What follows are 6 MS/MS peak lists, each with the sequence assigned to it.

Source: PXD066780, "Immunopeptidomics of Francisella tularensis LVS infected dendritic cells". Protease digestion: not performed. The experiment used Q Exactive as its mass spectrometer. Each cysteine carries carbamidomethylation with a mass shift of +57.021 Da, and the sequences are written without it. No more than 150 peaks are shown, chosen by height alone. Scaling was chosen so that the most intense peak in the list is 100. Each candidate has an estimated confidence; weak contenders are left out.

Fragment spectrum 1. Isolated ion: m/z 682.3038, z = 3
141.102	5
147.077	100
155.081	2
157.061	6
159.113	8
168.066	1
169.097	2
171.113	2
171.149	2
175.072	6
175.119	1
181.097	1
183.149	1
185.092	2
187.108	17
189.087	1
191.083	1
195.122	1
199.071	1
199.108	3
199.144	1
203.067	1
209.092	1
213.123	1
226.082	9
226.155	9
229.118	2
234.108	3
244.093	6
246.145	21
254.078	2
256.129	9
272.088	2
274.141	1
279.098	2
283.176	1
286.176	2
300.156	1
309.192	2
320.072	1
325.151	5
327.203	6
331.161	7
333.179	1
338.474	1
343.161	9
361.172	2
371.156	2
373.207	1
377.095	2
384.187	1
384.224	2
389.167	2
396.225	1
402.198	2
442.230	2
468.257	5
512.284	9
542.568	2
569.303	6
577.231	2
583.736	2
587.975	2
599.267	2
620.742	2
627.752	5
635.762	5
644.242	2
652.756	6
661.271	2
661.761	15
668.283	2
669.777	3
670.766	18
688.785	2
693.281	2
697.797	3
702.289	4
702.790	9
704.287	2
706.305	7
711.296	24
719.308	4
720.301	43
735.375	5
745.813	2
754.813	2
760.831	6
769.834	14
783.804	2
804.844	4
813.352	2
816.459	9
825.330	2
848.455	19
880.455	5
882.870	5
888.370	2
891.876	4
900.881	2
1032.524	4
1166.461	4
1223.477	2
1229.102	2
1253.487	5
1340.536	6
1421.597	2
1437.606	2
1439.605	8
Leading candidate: PSVASM[+15.9949]DKSSCCIVATSTQ [0.90]
Precursor mass error: -0.8 ppm | Stretches of unproven order: P1-S2, V3-S5, M6-D7, K8-C11, C12-I13, A15-T18
Annotated peaks:
  147.077 y(1)
  185.092 b(2)
  331.161 DKS internal
  361.172 ATST internal
  442.230 b(5)
  583.736 b(11)++
  704.287 b(7)
  711.296 b(13)-H2O++
  720.301 b(13)++
  760.831 b(14)-H2O++
  769.834 b(14)++
  1166.461 b(11)
  1421.597 b(13)-H2O
  1439.605 b(13)

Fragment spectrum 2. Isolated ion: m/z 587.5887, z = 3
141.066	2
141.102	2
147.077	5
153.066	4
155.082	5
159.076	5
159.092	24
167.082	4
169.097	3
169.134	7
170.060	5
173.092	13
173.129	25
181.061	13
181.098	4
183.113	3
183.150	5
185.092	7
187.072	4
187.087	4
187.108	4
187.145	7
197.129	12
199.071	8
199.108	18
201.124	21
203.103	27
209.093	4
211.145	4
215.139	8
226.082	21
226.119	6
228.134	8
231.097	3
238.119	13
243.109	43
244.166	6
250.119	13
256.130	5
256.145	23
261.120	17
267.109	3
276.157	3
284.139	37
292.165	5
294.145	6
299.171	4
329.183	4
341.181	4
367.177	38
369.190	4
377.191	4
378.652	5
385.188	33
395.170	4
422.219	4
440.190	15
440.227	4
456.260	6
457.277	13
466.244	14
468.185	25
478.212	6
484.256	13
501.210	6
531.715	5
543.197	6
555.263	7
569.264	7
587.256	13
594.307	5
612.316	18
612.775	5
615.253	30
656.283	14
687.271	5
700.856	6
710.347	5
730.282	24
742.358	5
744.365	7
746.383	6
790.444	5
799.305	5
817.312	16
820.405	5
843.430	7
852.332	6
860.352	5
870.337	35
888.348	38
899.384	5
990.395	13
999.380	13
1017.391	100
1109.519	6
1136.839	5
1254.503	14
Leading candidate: GGDTHFDSAEPWTVQN [0.90]
Precursor mass error: +0.3 ppm | Stretches of unproven order: G1-H5, P11-V14, Q15-N16
Annotated peaks:
  159.092 imm. W
  243.109 y(2)-H2O
  261.120 y(2)
  329.183 TVQ internal
  367.177 PWT-H2O internal
  385.188 PWT internal
  440.190 a(5)
  468.185 b(5)
  484.256 PWTV internal
  501.210 DTHF internal
  587.256 a(6)
  612.316 PWTVQ internal
  615.253 b(6)
  730.282 b(7)
  744.365 y(6)
  799.305 b(8)-H2O
  817.312 b(8)
  860.352 a(9)
  870.337 b(9)-H2O
  888.348 b(9)
  999.380 b(10)-H2O
  1017.391 b(10)

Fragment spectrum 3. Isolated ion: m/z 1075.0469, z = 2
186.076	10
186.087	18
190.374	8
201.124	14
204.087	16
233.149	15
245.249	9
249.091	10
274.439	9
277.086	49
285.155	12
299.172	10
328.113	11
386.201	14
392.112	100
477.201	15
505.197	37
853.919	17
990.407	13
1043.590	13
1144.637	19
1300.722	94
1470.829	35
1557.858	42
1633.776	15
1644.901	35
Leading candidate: M[+15.9949]EDLSSGLGVTRQELGQVTL [0.90]
Precursor mass error: +2.8 ppm | Stretches of unproven order: M1-E2, G7-L8, G9-V10, R12-V18, T19-L20
Annotated peaks:
  186.087 GQ internal
  201.124 LS internal
  233.149 y(2)
  249.091 a(2)
  277.086 b(2)
  285.155 GQV internal
  299.172 LGQ internal
  328.113 b(3)-CH4SO
  386.201 GQVT internal
  392.112 b(3)
  477.201 a(4)
  505.197 b(4)
  1043.590 y(9)
  1144.637 y(10)
  1300.722 y(12)
  1470.829 y(14)
  1557.858 y(15)
  1644.901 y(16)

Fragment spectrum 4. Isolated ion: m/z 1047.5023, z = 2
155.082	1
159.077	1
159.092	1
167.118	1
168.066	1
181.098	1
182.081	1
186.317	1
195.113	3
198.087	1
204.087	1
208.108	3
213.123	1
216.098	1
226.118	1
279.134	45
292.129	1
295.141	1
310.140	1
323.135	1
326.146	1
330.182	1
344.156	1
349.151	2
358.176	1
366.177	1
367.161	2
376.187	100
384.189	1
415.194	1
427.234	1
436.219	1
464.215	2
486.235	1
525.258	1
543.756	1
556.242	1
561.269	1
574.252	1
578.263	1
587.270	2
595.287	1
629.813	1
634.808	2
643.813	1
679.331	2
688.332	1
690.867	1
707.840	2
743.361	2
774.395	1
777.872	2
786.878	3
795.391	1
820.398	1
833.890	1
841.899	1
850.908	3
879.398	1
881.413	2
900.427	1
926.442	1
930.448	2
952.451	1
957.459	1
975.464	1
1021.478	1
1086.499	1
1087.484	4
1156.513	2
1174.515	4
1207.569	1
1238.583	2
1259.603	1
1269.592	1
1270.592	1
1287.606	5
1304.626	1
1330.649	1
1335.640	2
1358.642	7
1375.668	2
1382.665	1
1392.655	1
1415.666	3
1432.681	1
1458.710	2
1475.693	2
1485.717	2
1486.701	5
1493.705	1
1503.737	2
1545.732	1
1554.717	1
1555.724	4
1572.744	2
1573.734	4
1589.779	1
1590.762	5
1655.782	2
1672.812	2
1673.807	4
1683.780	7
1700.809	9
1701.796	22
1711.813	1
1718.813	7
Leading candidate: QPTGPPPYHESLAGASQPPY [0.90]
Precursor mass error: +2.2 ppm | Stretches of unproven order: Q1-P2, T3-G4, P5-H9, E10-L12
Annotated peaks:
  155.082 GP internal
  159.077 TG internal
  167.118 PP-CO internal
  182.081 y(1)
  195.113 PP internal
  198.087 SQ-H2O internal
  208.108 b(2)-H2O
  216.098 SQ internal
  226.118 b(2)
  279.134 y(2)
  310.140 b(3)-NH3
  344.156 GASQ internal
  358.176 y(3)-H2O
  366.177 b(4)-H2O
  367.161 b(4)-NH3
  376.187 y(3)
  384.189 b(4)
  464.215 b(5)-NH3
  486.235 y(4)-H2O
  543.756 b(10)-H2O++
  561.269 b(6)-NH3
  574.252 y(5)-NH3
  587.270 b(11)-H2O++
  643.813 b(12)-H2O++
  679.331 b(13)-H2O++
  688.332 b(13)++
  707.840 b(14)-H2O++
  743.361 b(15)-H2O++
  786.878 b(16)-H2O++
  820.398 b(8)-H2O
  850.908 b(17)-H2O++
  957.459 b(9)-H2O
  975.464 b(9)
  1086.499 b(10)-H2O
  1087.484 b(10)-NH3
  1174.515 b(11)-NH3
  1238.583 y(12)-H2O
  1287.606 b(12)-NH3
  1304.626 b(12)
  1358.642 b(13)-NH3
  1375.668 b(13)
  1415.666 b(14)-NH3
  1432.681 b(14)
  1485.717 b(15)-H2O
  1486.701 b(15)-NH3
  1503.737 b(15)
  1572.744 b(16)-H2O
  1573.734 b(16)-NH3
  1590.762 b(16)
  1700.809 b(17)-H2O
  1701.796 b(17)-NH3
  1718.813 b(17)

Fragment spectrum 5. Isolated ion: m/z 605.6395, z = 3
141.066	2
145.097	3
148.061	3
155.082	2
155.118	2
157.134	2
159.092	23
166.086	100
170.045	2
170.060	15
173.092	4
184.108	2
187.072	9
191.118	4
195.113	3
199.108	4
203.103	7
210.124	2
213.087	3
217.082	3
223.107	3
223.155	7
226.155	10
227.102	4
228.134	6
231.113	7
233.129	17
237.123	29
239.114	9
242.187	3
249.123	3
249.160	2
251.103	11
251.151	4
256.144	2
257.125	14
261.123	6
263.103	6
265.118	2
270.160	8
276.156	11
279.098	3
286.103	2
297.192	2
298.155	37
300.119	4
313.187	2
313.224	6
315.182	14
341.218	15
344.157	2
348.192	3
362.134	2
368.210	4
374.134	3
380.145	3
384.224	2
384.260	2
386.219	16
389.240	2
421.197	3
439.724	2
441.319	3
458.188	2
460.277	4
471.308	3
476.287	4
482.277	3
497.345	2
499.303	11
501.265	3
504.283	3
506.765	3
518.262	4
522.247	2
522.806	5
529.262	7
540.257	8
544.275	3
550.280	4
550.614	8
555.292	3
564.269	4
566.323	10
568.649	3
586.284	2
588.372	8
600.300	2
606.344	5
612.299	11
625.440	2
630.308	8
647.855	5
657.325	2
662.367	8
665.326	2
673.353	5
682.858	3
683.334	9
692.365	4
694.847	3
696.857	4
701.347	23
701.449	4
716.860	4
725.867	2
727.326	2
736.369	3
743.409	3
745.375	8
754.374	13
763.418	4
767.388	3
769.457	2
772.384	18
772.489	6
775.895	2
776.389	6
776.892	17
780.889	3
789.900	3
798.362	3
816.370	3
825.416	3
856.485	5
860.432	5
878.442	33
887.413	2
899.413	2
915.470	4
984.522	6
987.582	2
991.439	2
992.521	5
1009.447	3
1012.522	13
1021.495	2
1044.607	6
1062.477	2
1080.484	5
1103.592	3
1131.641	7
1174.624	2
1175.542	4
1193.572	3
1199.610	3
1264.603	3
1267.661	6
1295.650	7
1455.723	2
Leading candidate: WKALYTDPKSSETAAF [0.99]
Precursor mass error: +4.4 ppm | Stretches of unproven order: W1-K2, P8-K9, S10-T13
Annotated peaks:
  159.092 imm. W
  166.086 y(1)
  237.123 y(2)
  298.155 b(2)-NH3
  313.187 PKS internal
  313.224 KAL internal
  315.182 b(2)
  348.192 ALY internal
  362.134 YTD-H2O internal
  368.210 b(3)-H2O
  380.145 YTD internal
  386.219 b(3)
  439.724 b(7)++
  471.308 a(4)
  476.287 KALY internal
  482.277 b(4)-NH3
  499.303 b(4)
  529.262 PKSSE internal
  630.308 PKSSET internal
  662.367 b(5)
  694.847 b(12)-H2O++
  745.375 b(13)-H2O++
  754.374 b(13)++
  763.418 b(6)
  780.889 b(14)-H2O++
  789.900 b(14)++
  825.416 b(15)++
  860.432 b(7)-H2O
  878.442 b(7)
  1103.592 b(9)

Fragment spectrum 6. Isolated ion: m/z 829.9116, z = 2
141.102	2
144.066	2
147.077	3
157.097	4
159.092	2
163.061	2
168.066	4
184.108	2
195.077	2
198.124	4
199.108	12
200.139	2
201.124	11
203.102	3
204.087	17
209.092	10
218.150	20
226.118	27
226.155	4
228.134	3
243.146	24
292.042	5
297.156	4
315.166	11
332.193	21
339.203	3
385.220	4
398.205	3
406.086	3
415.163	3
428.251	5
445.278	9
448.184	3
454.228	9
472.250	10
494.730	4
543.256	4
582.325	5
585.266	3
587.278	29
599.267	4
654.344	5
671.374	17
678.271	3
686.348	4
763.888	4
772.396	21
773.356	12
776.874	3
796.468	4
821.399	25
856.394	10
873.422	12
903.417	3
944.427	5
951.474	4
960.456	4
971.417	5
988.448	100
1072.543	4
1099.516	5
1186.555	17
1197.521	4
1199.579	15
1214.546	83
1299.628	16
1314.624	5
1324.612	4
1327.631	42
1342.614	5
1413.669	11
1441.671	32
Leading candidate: DIRSDWTNPEINKA [0.99]
Precursor mass error: +1.6 ppm | Stretches of unproven order: I2-R3, T7-N8, K13-A14
Annotated peaks:
  159.092 imm. W
  200.139 y(2)-H2O
  201.124 a(2)
  218.150 y(2)
  228.134 IN internal
  243.146 NK internal
  315.166 y(3)-NH3
  332.193 y(3)
  385.220 b(3)
  428.251 y(4)-NH3
  445.278 y(4)
  454.228 NPEI internal
  472.250 b(4)
  494.730 b(8)++
  543.256 b(9)++
  582.325 PEINK internal
  587.278 b(5)
  599.267 b(10)-NH3++
  654.344 y(6)-NH3
  671.374 y(6)
  763.888 y(13)-NH3++
  772.396 y(13)++
  773.356 b(6)
  776.874 b(13)-NH3++
  821.399 precursor-NH3++
  856.394 b(7)-H2O
  960.456 a(8)
  971.417 b(8)-NH3
  988.448 b(8)
  1072.543 y(9)
  1186.555 a(10)
  1197.521 b(10)-NH3
  1214.546 b(10)
  1299.628 a(11)
  1327.631 b(11)
  1413.669 y(12)-NH3
  1441.671 b(12)